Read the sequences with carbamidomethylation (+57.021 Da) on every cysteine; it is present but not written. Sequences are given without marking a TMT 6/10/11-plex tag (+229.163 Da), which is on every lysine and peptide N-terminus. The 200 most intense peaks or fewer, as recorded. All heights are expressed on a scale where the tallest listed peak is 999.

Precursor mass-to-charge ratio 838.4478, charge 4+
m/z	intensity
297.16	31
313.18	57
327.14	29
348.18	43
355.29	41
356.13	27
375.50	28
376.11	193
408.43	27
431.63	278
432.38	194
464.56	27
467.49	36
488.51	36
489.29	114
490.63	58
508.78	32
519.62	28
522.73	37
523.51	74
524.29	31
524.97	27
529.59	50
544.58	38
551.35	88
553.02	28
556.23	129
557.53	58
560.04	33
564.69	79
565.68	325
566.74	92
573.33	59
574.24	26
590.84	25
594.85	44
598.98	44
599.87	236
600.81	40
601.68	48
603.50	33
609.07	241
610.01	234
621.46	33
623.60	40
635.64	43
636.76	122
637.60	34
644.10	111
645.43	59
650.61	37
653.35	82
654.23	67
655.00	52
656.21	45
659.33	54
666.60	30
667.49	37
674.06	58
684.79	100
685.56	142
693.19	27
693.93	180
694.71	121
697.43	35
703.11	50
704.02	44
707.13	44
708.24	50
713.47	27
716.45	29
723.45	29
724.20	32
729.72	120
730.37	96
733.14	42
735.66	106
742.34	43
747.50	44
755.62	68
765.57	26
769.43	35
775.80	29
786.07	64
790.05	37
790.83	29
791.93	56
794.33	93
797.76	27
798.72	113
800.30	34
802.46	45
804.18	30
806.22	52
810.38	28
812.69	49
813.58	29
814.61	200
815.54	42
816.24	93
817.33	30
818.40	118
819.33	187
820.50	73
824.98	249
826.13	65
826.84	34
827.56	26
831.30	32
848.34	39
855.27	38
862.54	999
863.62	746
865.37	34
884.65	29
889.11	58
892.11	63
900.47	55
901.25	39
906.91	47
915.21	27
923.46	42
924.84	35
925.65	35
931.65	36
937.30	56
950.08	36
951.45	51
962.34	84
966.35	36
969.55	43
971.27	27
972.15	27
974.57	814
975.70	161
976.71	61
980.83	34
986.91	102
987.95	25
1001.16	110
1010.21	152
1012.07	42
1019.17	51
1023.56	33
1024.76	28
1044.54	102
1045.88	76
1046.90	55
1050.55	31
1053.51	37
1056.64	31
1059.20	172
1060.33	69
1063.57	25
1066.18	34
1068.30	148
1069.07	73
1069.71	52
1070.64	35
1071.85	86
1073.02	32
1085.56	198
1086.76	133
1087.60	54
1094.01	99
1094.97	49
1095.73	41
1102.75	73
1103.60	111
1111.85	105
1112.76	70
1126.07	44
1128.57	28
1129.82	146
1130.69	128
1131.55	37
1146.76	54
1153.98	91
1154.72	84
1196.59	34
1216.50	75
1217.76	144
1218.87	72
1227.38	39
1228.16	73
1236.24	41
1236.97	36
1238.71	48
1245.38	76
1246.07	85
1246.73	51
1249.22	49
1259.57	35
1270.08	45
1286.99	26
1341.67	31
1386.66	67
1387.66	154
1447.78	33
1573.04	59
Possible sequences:
1) VSAS[Phospho]PPPVTASTPAQFTSVSPAVPEFLK (70%)
2) VS[Phospho]ASPPPVTASTPAQFTSVSPAVPEFLK (15%)
Taxon: Mus musculus | Measured neutral mass: 3349.762 Da
Fragment matches (first sequence): 489.29: y2+, 556.23: b4-H3PO4+, 565.68: y8++, 609.07: y9++ or b10++, 653.35: b5-H3PO4+, 765.57: y4+, 848.34: b6+, 862.54: y5+, 1044.54: b8+, 1059.20: b19-H2O++ or y18-H2O++, 1068.30: y18++ or b19++, 1103.60: y19++, 1129.82: y8+, 1130.69: y8+ 13C, 1153.98: y20++

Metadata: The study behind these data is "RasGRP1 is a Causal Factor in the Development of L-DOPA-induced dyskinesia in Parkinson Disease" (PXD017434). Organism: Mus musculus. Recorded for this sample: material: striatum; treatment: L-DOPA; extract: phosphopeptide enrichment (Fe-NTA). Digestion enzyme: trypsin. Spectra from Orbitrap Fusion, fragmentation method CID. Fragment masses are of low resolution, good to about 0.5 m/z.